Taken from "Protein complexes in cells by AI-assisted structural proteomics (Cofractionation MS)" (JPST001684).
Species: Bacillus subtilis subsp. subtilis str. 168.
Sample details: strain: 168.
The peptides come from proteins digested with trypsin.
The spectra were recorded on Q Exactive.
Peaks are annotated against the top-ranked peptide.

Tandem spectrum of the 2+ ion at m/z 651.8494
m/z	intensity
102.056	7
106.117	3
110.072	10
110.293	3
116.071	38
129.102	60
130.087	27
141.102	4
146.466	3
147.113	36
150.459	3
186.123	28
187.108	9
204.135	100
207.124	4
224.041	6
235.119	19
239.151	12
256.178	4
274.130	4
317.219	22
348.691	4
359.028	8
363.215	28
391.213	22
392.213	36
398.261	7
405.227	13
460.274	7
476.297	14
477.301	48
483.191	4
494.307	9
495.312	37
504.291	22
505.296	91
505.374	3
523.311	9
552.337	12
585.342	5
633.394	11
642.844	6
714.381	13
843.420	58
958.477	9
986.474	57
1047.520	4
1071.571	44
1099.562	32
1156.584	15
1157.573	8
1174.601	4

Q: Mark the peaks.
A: 147.113 (y1 +K) | 204.135 (y2 +G) | 317.219 (y3 +L) | 460.274 (y4 +E[Methyl]) | 1047.520 (y9) | 256.178 (b2 +VR) | 585.342 (b5 +DLT) | 714.381 (b6 +E) | 843.420 (b7 +E) | 986.474 (b8 +E[Methyl]) | 1099.562 (b9 +L) | 1156.584 (b10 +G) | 129.102 (y1-H2O) | 130.087 (y1-NH3) | 186.123 (y2-H2O) | 187.108 (y2-NH3) | 239.151 (b2-NH3) | 348.691 (b6-H2O 2+) | 1071.571 (a9) | 642.844 (precursor-H2O 2+) | 102.056 (imm E)

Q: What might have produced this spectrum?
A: VRDLTEEE[Methyl]LGK (prob. 0.90)